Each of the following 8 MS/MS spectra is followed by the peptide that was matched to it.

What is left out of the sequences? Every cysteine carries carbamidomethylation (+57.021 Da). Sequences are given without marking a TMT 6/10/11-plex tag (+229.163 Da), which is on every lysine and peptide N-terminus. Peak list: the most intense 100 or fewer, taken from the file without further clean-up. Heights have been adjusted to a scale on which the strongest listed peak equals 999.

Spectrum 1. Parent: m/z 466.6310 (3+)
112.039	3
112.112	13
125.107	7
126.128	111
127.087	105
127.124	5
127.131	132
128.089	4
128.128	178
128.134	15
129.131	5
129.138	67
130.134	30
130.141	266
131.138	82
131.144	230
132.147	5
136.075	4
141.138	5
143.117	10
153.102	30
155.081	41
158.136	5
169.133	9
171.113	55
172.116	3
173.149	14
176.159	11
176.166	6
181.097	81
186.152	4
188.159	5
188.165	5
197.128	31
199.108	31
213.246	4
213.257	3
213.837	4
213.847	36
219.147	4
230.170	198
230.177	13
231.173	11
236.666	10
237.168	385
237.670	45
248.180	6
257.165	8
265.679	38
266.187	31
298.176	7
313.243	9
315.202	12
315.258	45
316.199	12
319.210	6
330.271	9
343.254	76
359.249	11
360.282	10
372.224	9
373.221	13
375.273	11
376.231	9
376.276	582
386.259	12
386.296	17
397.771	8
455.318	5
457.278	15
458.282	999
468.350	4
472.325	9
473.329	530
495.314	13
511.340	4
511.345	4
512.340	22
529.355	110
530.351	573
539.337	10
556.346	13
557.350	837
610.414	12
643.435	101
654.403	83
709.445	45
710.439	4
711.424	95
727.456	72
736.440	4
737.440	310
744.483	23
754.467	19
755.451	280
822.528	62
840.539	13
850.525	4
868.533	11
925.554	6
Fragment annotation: y1 +K (376.276), y2 +P (473.329), y2(2+) (237.168), y3 +G (530.351), y3(2+) (265.679), y4 +L (643.435), y5 +T (744.483), b1 +I (343.254), b2 +D (458.282), b3 +V (557.350), b4 +P (654.403), b5 +T (755.451), b6 +L (868.533), b7 +G (925.554), y1-17 (359.249), y2-18 (455.318), y3-18 (512.340), y3-17(2+) (257.165), y5-17 (727.456), b3-18 (539.337), b5-18 (737.440), b6-18 (850.525), a1 (315.258), a3 (529.355), a6 (840.539), internal-GP-28 (127.087), internal-LG-28 (143.117), internal-GP (155.081), internal-VP-28 (169.133), internal-LG (171.113), internal-PT-18 (181.097), internal-VP (197.128), internal-PT (199.108), internal-VPT (298.176), intact tag (230.170), reporter ion (126.128), reporter ion (127.124), reporter ion (127.131), reporter ion (128.128), reporter ion (128.134), reporter ion (129.131), reporter ion (129.138), reporter ion (130.134), reporter ion (130.141), reporter ion (131.138), reporter ion (131.144), internal-GP-28 isotope (128.089), reporter ion isotope (132.147), internal-LG isotope (172.116), intact tag isotope (231.173), y2(2+) isotope (237.670)
First choice: IDVPTLGPK
Confidence in the match: very strong, 99%
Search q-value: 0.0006 | Protein's organism: Homo sapiens | Order not fixed by the main ion series: none

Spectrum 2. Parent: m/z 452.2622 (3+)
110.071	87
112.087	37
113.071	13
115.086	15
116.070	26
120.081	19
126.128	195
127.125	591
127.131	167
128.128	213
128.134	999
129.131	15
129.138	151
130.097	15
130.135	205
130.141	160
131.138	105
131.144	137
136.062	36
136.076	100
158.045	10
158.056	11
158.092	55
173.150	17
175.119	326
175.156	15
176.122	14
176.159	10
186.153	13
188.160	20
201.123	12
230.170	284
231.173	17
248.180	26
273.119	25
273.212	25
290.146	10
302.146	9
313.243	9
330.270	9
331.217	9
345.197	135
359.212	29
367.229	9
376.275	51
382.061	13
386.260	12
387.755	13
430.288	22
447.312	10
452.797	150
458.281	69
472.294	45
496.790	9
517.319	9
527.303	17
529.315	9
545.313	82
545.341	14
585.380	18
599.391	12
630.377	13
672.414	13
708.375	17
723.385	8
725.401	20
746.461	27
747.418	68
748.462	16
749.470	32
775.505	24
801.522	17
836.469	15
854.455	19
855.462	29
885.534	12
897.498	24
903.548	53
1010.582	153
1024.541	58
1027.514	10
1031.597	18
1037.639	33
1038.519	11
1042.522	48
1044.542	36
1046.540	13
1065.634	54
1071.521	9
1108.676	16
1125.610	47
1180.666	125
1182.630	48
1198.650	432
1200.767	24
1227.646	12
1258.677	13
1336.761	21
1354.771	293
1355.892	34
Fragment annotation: y1 +R (175.119), y2 +D (290.146), y5 +SYK (897.498), y6 +L (1010.582), b1 +D (345.197), b2 +L (458.281), b3 +S (545.313), b4 +Y (708.375), b5 +K (1065.634), b6 +D (1180.666), y1-17 (158.092), y2-17 (273.119), y3-17 (630.377), y6-18(2+) (496.790), b3-18 (527.303), a2 (430.288), a3 (517.319), a5 (1037.639), prec (1354.771), internal-SYKD (723.385), R-17 immonium (112.087), Y immonium (136.076), intact tag (230.170), reporter ion (126.128), reporter ion (127.125), reporter ion (127.131), reporter ion (128.128), reporter ion (128.134), reporter ion (129.131), reporter ion (129.138), reporter ion (130.135), reporter ion (130.141), reporter ion (131.138), reporter ion (131.144), y1 isotope (176.122), intact tag isotope (231.173)
First choice: DLSYKDR
Confidence in the match: very strong, 98%
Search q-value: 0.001 | Protein's organism: Homo sapiens | Order not fixed by the main ion series: none

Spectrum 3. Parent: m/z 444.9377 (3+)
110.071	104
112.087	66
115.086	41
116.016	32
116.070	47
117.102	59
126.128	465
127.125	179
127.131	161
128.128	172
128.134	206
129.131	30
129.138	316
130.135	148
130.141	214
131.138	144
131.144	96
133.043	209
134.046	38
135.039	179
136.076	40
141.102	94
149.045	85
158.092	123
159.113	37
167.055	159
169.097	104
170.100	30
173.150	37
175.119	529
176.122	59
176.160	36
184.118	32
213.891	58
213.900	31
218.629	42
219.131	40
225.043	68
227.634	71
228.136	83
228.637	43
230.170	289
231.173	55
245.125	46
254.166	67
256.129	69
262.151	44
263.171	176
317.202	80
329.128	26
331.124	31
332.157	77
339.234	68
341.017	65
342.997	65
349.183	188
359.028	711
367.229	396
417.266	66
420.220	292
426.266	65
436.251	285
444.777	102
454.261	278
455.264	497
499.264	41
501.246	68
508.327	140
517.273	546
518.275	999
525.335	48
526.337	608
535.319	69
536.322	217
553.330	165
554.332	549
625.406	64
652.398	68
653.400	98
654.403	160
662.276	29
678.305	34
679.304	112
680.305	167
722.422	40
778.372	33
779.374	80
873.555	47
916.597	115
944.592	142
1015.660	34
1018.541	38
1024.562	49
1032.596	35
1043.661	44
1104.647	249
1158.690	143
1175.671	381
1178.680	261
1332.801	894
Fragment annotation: y1 +R (175.119), y5 (517.273), y8 +KTG (1032.596), b5 (873.555), b6 +A (944.592), b7 +V (1043.661), b8 +D (1158.690), y1-17 (158.092), y5-18 (499.264), a6 (916.597), a7 (1015.660), prec (1332.801), R-17 immonium (112.087), intact tag (230.170), reporter ion (126.128), reporter ion (127.125), reporter ion (127.131), reporter ion (128.128), reporter ion (128.134), reporter ion (129.131), reporter ion (129.138), reporter ion (130.135), reporter ion (130.141), reporter ion (131.138), reporter ion (131.144), y1 isotope (176.122), intact tag isotope (231.173)
First choice: AKTGGAVDR
Confidence in the match: strong, 90%
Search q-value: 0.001 | Protein's organism: Homo sapiens | Order not fixed by the main ion series: K2-G4

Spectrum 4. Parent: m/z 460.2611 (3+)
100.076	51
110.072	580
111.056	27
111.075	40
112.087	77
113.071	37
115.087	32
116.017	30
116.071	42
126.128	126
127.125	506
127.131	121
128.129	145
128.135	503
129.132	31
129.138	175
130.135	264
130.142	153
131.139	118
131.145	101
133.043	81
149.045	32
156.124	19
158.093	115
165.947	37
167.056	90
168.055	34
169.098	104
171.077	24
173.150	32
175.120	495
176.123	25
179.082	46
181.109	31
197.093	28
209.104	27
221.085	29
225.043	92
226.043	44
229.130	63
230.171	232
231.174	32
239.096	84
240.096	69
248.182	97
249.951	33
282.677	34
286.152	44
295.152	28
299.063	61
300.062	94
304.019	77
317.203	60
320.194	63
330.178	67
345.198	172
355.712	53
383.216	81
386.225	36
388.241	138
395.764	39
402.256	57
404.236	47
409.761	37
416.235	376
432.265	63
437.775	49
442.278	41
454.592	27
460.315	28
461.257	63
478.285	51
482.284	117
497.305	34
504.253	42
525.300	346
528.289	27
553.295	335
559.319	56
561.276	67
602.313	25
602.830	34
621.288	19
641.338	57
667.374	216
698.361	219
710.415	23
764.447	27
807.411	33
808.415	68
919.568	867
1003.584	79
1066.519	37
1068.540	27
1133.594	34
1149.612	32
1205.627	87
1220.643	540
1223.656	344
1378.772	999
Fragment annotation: y1 +R (175.120), b1 +S (317.203), b3(2+) +KE (402.256), b4(2+) +A (437.775), b5 +E (1003.584), b6(2+) +N (559.319), b7(2+) +S (602.830), y1-17 (158.093), prec-17(3+) (454.592), prec (1378.772), R-17 immonium (112.087), intact tag (230.171), reporter ion (126.128), reporter ion (127.125), reporter ion (127.131), reporter ion (128.129), reporter ion (128.135), reporter ion (129.132), reporter ion (129.138), reporter ion (130.135), reporter ion (130.142), reporter ion (131.139), reporter ion (131.145), y1 isotope (176.123), intact tag isotope (231.174)
First choice: SKEAENSR
Confidence in the match: strong, 90%
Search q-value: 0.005 | Protein's organism: Homo sapiens | Order not fixed by the main ion series: K2-E3

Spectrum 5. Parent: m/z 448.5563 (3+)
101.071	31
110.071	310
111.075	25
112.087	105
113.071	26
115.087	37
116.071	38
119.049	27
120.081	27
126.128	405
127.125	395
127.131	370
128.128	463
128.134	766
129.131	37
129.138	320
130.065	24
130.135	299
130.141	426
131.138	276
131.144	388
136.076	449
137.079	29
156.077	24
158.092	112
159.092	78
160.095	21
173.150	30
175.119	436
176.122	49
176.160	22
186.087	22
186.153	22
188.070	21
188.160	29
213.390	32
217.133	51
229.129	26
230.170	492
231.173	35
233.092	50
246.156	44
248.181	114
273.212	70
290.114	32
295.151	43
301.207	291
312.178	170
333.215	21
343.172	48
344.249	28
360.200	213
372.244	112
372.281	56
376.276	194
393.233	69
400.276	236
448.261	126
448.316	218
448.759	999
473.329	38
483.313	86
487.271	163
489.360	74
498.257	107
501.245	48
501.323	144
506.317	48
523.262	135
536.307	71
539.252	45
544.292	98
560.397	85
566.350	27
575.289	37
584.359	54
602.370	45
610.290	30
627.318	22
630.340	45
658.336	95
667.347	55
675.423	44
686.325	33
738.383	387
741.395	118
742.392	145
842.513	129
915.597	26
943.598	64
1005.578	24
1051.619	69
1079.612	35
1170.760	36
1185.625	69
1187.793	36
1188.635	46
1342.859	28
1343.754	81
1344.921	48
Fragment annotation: y1 +R (175.119), y2 +A (246.156), y3 +N (360.200), y4 +Y (523.262), y5 +Y (686.325), b1 +A (301.207), b2 +A (372.244), b3 +D (487.271), b4 +G (544.292), b5 +N (658.336), y1-17 (158.092), y2-17 (229.129), y3-17 (343.172), a1 (273.212), a2 (344.249), a5 (630.340), R-17 immonium (112.087), Y immonium (136.076), intact tag (230.170), reporter ion (126.128), reporter ion (127.125), reporter ion (127.131), reporter ion (128.128), reporter ion (128.134), reporter ion (129.131), reporter ion (129.138), reporter ion (130.135), reporter ion (130.141), reporter ion (131.138), reporter ion (131.144), Y immonium isotope (137.079), y1 isotope (176.122), intact tag isotope (231.173)
First choice: AADGNYYNAR
Confidence in the match: very strong, 99%
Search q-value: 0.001 | Protein's organism: Homo sapiens | Order not fixed by the main ion series: none

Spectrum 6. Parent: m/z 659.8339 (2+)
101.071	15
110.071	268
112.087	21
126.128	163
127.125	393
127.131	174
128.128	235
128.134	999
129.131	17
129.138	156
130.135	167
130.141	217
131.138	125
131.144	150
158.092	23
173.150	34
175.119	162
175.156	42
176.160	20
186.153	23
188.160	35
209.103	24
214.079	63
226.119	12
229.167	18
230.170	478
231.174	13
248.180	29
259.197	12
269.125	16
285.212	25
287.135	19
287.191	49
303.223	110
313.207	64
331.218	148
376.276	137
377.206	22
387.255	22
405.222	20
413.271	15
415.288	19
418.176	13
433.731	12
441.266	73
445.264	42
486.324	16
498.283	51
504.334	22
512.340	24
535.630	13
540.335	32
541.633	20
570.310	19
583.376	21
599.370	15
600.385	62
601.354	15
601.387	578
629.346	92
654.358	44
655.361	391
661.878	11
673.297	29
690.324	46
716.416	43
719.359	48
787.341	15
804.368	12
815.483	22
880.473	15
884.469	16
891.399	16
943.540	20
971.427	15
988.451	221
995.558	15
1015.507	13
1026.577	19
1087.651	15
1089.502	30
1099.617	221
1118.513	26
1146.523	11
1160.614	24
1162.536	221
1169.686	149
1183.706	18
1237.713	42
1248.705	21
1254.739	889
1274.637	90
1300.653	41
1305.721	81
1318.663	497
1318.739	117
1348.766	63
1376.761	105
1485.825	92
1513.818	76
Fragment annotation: y1 +R (175.119), y6 (690.324), y7 +N (804.368), y8 +S (891.399), y9 +P (988.451), b1 +T (331.218), b4 +PSN (629.346), b7 +PTG (884.469), b8 +M (1015.507), y1-17 (158.092), y2-17 (287.135), y3-17 (418.176), y6-17 (673.297), y7-17 (787.341), y9-17 (971.427), a1 (303.223), a4 (601.354), prec (1318.663), R-17 immonium (112.087), intact tag (230.170), reporter ion (126.128), reporter ion (127.125), reporter ion (127.131), reporter ion (128.128), reporter ion (128.134), reporter ion (129.131), reporter ion (129.138), reporter ion (130.135), reporter ion (130.141), reporter ion (131.138), reporter ion (131.144), intact tag isotope (231.174)
First choice: TPSNPTGMER
Confidence in the match: strong, 90%
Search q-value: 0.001 | Protein's organism: Homo sapiens | Order not fixed by the main ion series: P5-G7

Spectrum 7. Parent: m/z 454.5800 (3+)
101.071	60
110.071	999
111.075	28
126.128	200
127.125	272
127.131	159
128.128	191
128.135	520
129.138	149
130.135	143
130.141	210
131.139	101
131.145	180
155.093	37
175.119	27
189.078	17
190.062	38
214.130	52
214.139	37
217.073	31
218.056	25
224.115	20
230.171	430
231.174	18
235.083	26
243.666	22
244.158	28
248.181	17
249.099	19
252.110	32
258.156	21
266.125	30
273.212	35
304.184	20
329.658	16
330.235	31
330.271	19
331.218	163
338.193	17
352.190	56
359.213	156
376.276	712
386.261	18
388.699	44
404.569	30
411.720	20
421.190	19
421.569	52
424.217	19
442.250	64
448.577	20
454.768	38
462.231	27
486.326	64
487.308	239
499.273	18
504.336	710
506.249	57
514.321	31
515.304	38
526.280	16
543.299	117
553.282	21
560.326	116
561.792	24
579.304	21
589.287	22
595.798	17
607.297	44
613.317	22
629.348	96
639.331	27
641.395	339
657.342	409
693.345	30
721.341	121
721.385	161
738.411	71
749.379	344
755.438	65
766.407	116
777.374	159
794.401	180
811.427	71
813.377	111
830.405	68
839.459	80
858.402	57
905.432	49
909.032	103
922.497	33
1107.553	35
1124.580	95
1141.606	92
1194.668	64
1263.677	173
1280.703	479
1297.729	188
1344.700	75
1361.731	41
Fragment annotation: y1 +K (376.276), y2 +Q (504.336), y3 +H (641.395), y4 +N (755.438), b1 +E (359.213), b2 +M[Oxidation] (506.249), b3 +T (607.297), b4 +N (721.341), b5 +H (858.402), y2-18 (486.326), y2-17 (487.308), y2-17(2+) (244.158), y4-17 (738.411), y5-17 (839.459), b2-64 (442.250), b3-64 (543.299), b3-18 (589.287), b4-64 (657.342), b5-64 (794.401), b5-17(2+) (421.190), a1 (331.218), a3 (579.304), a4 (693.345), a5 (830.405), prec-18(3+) (448.577), prec (1361.731), internal-NH-28 (224.115), internal-NH (252.110), internal-HQ (266.125), Q immonium (101.071), H immonium (110.071), intact tag (230.171), reporter ion (126.128), reporter ion (127.125), reporter ion (127.131), reporter ion (128.128), reporter ion (128.135), reporter ion (129.138), reporter ion (130.135), reporter ion (130.141), reporter ion (131.139), reporter ion (131.145), H immonium isotope (111.075), intact tag isotope (231.174)
First choice: EM[Oxidation]TNHQK
Confidence in the match: very strong, 99%
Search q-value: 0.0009 | Protein's organism: Homo sapiens | Order not fixed by the main ion series: none

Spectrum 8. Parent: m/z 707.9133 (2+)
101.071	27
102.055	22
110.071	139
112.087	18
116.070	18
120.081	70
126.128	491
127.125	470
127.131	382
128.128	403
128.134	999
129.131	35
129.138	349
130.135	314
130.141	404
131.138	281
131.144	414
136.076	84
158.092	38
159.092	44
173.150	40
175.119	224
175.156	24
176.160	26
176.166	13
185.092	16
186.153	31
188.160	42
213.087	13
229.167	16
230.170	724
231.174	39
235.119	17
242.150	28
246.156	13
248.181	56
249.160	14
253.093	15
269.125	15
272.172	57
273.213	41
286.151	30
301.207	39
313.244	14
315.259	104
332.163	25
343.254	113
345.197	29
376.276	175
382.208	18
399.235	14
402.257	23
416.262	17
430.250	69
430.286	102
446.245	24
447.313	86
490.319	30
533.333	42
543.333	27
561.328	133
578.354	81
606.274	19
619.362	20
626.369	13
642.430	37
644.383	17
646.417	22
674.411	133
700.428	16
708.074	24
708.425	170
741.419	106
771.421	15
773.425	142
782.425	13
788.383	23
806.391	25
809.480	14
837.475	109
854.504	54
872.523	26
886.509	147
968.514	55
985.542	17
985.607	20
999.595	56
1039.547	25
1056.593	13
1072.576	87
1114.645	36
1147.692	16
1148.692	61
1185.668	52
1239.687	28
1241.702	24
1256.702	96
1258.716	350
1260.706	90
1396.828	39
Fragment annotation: y1 +K (376.276), y2 +A (447.313), y3 +M (578.354), y4 +Y (741.419), y5 +L (854.504), y6 +M (985.542), y7 +S (1072.576), b1 +I (343.254), b2 +S (430.286), b3 +M (561.328), b4 +L (674.411), b5 +Y (837.475), b6 +M (968.514), b7 +A (1039.547), a1 (315.259), a3 (533.333), a4 (646.417), a5 (809.480), internal-SML (332.163), Y immonium (136.076), intact tag (230.170), reporter ion (126.128), reporter ion (127.125), reporter ion (127.131), reporter ion (128.128), reporter ion (128.134), reporter ion (129.131), reporter ion (129.138), reporter ion (130.135), reporter ion (130.141), reporter ion (131.138), reporter ion (131.144), intact tag isotope (231.174)
First choice: ISMLYMAK
Confidence in the match: very strong, 99%
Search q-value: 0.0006 | Protein's organism: Homo sapiens | Order not fixed by the main ion series: none

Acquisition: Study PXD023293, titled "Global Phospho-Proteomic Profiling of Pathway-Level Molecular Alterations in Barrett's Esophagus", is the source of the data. Taxonomy: Homo sapiens. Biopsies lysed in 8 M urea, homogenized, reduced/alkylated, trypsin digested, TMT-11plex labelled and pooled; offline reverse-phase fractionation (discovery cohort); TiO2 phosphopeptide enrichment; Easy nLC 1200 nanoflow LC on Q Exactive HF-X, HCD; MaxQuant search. Protease for the digest: trypsin. What were the spectra measured on? Q Exactive HF-X. Multiply charged fragments may be listed at their singly charged m/z, since the data were charge-deconvoluted.